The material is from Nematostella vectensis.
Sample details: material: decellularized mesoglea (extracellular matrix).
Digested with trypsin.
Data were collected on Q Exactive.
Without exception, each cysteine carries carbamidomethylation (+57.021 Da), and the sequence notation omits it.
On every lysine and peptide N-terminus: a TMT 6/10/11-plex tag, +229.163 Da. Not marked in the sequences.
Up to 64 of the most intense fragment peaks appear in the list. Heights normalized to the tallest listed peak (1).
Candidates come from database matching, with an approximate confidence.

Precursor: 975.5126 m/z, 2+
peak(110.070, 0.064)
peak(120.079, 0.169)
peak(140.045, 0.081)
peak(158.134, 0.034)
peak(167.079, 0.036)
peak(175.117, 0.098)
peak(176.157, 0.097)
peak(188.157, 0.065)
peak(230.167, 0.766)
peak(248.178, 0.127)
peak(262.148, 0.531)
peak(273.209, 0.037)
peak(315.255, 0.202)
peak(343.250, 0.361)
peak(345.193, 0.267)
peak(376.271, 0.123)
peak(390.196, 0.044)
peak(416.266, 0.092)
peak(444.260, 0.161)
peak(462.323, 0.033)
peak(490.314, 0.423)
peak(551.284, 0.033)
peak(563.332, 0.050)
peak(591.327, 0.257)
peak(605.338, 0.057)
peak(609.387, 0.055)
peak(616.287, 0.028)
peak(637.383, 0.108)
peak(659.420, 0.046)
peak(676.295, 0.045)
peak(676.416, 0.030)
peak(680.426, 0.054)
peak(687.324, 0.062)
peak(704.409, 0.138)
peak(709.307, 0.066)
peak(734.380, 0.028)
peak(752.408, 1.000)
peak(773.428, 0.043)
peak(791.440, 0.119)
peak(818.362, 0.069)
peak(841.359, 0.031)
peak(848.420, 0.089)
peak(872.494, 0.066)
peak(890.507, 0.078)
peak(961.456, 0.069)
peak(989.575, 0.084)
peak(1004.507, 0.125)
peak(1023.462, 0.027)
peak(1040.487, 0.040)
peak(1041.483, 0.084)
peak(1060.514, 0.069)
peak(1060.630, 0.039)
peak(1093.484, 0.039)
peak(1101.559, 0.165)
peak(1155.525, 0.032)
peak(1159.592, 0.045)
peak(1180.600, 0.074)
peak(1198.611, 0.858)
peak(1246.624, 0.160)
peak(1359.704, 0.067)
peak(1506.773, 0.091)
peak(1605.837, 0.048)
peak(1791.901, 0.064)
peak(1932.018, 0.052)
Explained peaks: 175.117 is y1 +R, 262.148 is y2 +S, 961.456 is y10, 1159.592 is y12 +VV, 1246.624 is y13 +S, 1359.704 is y14 +I, 1506.773 is y15 +F, 1605.837 is y16 +V, 345.193 is b1 +D, 444.260 is b2 +V, 591.327 is b3 +F, 704.409 is b4 +I, 791.440 is b5 +S, 890.507 is b6 +V, 989.575 is b7 +V, 773.428 is b5-H2O, 872.494 is b6-H2O, 416.266 is a2, 563.332 is a3, 676.416 is a4, 120.079 is imm(F), 230.167 is tag ion
ID: DVFISVVATNGAGLDSR, probability 90%
Precursor mass error: -16.1 ppm
Share of listed intensity explained: 40%
Cleavages seen: 9 of 16
Measured neutral mass: 1949.011 Da
Residues whose order the peaks leave open: A8-D15